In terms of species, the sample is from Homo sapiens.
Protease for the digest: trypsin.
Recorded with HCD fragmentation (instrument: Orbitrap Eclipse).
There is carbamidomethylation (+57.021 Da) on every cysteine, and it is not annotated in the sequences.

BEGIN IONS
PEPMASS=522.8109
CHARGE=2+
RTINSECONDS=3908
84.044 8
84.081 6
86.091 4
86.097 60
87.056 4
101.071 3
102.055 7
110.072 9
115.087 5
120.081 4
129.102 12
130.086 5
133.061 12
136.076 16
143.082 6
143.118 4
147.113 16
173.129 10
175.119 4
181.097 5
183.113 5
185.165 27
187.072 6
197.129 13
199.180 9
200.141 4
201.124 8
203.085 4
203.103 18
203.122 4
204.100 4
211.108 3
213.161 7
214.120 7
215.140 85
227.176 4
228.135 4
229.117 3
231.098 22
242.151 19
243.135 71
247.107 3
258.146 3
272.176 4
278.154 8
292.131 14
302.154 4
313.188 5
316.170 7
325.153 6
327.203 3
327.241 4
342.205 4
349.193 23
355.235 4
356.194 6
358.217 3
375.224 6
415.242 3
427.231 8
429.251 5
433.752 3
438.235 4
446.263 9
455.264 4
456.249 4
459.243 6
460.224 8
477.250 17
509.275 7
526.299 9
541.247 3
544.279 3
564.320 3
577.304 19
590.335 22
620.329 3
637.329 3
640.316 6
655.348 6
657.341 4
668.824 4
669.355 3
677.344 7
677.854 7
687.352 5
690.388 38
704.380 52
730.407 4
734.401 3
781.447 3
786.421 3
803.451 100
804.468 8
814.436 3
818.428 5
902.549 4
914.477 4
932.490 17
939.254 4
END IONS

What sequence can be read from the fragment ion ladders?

The precursor ion at m/z 522.8109 carries charge 2+, so its neutral mass is 1043.607 Da.

y series, C-terminal residue first, counted from water plus a proton (19.018):
y1 147.113: +128.095 = K
y3 375.224: +228.111 = possibly D + L/I, or E + V, or M + P
y4 446.263: +71.039 = A
y5 577.304: +131.041 = M
y6 690.388: +113.084 = L/I
y8 902.549: +212.161 = possibly L/I + V
From the last y ion up to MH+: 142.07 = a gap consistent with A + A

b series from the N-terminal end, starting value H+ (1.007):
b2 143.082: +142.075 = a gap consistent with A + A
b3 242.151: +99.069 = V
b4 355.235: +113.084 = L/I

The steps fix [142.075 Da]VLLMA[228.111 Da]K, where a mass stands for residues that they leave open. L stands for leucine or isoleucine, which have the same mass.

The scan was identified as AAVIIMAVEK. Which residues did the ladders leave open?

142.075 = AA (calculated 142.074)
228.111 = VE (calculated 228.111)
Its calculated mass is 1043.605 Da, and the precursor gives 1043.607.

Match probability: 99%
Assignments:
Imm-E-18	84.044
Imm-K-17	84.081
Imm-L/I	86.097
Imm-E	102.055
a2	115.087
y1-18	129.102
y1-17	130.086
b2	143.082
y1	147.113
b3	242.151
y2-18	258.146
a4	327.241
b4	355.235
y3	375.224
y4	446.263
y5	577.304
y6	690.388
y8	902.549
Probably co-isolated: LEVNLQAMK, charge 2, m/z 523.29; its peaks: b2 243.135, y2 278.154, b3 342.205, y3 349.193, b4 456.249, y4 477.250, y5 590.335, y6 704.380, y7 803.451, y8 932.490